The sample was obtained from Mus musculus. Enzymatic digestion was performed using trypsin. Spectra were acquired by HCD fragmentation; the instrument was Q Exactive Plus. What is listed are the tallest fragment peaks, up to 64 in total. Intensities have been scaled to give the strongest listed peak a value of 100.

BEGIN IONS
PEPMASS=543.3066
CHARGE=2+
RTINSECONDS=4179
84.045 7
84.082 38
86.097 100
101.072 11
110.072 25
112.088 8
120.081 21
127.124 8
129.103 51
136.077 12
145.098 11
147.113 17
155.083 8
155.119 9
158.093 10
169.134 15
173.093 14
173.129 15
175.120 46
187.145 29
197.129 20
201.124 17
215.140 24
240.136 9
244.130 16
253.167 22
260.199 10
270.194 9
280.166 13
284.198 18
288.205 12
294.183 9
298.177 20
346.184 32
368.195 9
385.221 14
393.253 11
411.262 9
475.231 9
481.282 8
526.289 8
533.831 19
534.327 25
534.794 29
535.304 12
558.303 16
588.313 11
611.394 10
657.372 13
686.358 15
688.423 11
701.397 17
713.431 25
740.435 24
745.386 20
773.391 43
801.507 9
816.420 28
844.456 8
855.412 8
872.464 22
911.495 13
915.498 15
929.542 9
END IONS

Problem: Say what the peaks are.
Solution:
y1+: 175.120
y3+: 346.184
y4+: 475.231
y5+: 588.313
y6+: 701.397
y7+: 816.420
b2+: 270.194
b3+: 385.221
b5+: 611.394
b6+: 740.435
b8+: 911.495
y1-NH3+: 158.093
b2-NH3+: 253.167
b3-NH3+: 368.195
b4-NH3+: 481.282
prec-NH3++: 534.794
Imm-E-H2O: 84.045
Imm-L/I: 86.097
Imm-R-NH3: 112.088

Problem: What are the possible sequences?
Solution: LRDLIEGNR [firm, 99%]